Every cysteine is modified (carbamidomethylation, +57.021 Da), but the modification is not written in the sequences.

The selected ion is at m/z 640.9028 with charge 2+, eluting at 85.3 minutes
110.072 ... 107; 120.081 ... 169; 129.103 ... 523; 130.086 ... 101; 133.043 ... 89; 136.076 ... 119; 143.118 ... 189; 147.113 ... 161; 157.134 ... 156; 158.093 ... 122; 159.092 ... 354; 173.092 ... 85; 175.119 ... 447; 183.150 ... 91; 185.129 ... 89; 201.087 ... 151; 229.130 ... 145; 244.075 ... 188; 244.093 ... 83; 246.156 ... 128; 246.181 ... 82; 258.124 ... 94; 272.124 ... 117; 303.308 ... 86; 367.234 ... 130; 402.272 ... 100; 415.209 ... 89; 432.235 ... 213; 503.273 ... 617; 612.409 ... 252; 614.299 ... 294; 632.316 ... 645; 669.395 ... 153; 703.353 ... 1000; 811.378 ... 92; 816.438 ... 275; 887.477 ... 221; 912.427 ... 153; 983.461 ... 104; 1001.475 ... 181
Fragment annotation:
mz,ion
147.113,y1
246.181,y2
402.272,y4
612.409,y6
669.395,b7
129.103,y1-H2O
130.086,y1-NH3
Possible sequences: {"KADGALLPIGVVK": "high, 90%"}
Elemental formula: C59H105N15O16 | Calculated mass: 1279.7864 Da | Precursor error: +3.6 ppm | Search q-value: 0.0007 | Protein match: Intercellular adhesion molecule 1 (Icam1, P13597)

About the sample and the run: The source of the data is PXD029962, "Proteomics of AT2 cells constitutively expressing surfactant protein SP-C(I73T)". The sample is from Mus musculus. Sample details: strain: C57BL/6J; material: isolated lung alveolar type 2 cells; genotype: wild type (WT/CreERT). Digestion was done with trypsin. Fragmentation: HCD; instrument: Q Exactive HF.